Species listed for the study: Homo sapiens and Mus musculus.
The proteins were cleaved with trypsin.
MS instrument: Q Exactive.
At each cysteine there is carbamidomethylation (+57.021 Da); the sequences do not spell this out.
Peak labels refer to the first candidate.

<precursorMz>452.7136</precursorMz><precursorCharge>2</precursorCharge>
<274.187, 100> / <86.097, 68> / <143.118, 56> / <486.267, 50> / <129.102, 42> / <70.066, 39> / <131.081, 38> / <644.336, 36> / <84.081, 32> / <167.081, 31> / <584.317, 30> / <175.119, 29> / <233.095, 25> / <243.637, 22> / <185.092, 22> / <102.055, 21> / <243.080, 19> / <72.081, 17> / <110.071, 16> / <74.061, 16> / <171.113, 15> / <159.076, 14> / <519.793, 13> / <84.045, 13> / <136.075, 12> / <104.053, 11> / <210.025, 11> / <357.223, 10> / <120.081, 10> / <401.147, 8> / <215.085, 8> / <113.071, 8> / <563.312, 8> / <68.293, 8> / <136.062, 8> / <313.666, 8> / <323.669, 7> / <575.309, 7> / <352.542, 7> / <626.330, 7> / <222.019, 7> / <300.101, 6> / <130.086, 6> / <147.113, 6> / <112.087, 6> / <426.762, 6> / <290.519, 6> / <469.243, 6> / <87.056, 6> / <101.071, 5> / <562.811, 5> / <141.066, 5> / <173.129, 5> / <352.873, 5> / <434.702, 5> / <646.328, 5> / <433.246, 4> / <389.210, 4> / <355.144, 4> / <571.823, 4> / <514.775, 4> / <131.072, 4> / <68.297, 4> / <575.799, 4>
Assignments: 274.187 -> y2, 486.267 -> y4, 70.066 -> imm. P, 644.336 -> y6, 175.119 -> y1, 233.095 -> a2, 243.637 -> y4 2+, 102.055 -> a1, 243.080 -> b2-H2O, 72.081 -> imm. V, 74.061 -> imm. T, 84.045 -> imm. E-H2O, 104.053 -> imm. M, 401.147 -> b4-H2O, 313.666 -> y6-H2O 2+, 626.330 -> y6-H2O, 300.101 -> b3-H2O, 112.087 -> imm. R-NH3, 469.243 -> y4-NH3, 389.210 -> y3
Putative peptide: EMGTPDVR
Estimated probability: 99%
Modified residues: none; Elemental formula: C36H61N11O14S; Theoretical neutral mass: 903.4120 Da; Mass error: +0.7 ppm; Matched intensity: 43%; Backbone bonds with an ion: 5 of 7; Neutral mass: 903.413 Da; Residues whose order the peaks leave open: E1-M2, G3-T4